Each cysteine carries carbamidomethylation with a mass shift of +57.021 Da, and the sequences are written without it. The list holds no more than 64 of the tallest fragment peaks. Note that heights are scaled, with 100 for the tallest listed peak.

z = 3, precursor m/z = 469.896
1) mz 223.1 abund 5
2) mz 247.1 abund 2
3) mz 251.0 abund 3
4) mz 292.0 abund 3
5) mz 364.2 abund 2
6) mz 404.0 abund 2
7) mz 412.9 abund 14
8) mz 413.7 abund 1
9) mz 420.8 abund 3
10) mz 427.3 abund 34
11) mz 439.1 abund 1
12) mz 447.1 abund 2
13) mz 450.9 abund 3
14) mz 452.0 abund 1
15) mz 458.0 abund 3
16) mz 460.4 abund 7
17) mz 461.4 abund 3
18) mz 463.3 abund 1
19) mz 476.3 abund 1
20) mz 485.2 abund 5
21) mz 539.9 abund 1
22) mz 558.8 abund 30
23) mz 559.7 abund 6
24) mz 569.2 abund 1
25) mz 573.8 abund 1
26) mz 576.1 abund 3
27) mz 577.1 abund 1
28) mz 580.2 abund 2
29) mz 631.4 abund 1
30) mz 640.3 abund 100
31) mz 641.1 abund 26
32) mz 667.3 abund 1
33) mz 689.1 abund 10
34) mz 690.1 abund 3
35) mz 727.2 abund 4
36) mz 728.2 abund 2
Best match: GAYFELTNMHPK
Confidence: confident
Modifications: none
Calculated monoisotopic mass: 1406.6653 Da
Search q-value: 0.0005
Organism: Ceratopteris richardii
Peak annotations:
292.0	b3
420.8	y7 2+
427.3	y10 3+
485.2	y8 2+
558.8	y9 2+
640.3	y10 2+
727.2	y6
728.2	y6 iso1

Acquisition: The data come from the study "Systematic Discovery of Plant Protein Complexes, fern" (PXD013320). The sample originates from Ceratopteris richardii. Conditions of this sample: run type: fraction series; material: frond extract; extract: native extract, size exclusion chromatography. The peptides result from digestion with trypsin. Run on Orbitrap Fusion. The fragment scans are low resolution (about ±0.5 m/z).